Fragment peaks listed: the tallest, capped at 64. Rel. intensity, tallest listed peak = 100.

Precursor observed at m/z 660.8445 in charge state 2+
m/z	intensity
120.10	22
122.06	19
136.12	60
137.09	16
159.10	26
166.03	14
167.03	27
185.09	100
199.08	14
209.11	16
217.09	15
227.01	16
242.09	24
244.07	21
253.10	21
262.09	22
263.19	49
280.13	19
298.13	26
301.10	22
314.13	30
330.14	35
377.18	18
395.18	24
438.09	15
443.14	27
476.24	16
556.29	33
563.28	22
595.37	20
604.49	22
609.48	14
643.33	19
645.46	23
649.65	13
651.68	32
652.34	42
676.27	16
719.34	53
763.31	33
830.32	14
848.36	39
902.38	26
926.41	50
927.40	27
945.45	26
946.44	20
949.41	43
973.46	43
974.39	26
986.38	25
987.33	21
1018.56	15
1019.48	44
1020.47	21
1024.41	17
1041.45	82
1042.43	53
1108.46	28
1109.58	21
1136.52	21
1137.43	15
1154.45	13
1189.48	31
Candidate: IR[+10.0083]DYSLSGAYR[+10.0083]
Assignment confidence: 99%
Modified residues: a heavy SILAC label on R2 and a heavy SILAC label on R11 | Molecular formula: C45[13C]12H89N9[15N]8O18 | Calculated mass: 1319.6737 Da | Mass error: +0.6 ppm | Share of listed intensity explained: 50% | Bond coverage: 10 of 10 | Source protein: Pseudouridylate synthase 7 homolog (PUS7, Q96PZ0) | Position in protein: 565-575 | Stretches of unproven order: none
Peak labels:
y_1	185.09
y_4	476.24
y_5	563.28
y_6	676.27
y_7	763.31
y_8	926.41
y_9	1041.45
y_10 2+	604.49
b_2	280.13
b_3	395.18
b_8	902.38
b_9	973.46
b_10	1136.52
y_1-H2O	167.03
y_2-H2O	330.14
y_9-NH3	1024.41
b_2-H2O	262.09
b_2-NH3	263.19
b_3-H2O	377.18
a_9	945.45
prec-H2O 2+	651.68
imm Y	136.12
y_8 iso1	927.40
b_9 iso1	974.39
y_9 iso1	1042.43
b_10 iso1	1137.43

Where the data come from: Origin (species): Homo sapiens. The instrument used was Orbitrap Fusion. Fragment masses are of low resolution, good to about 0.5 m/z.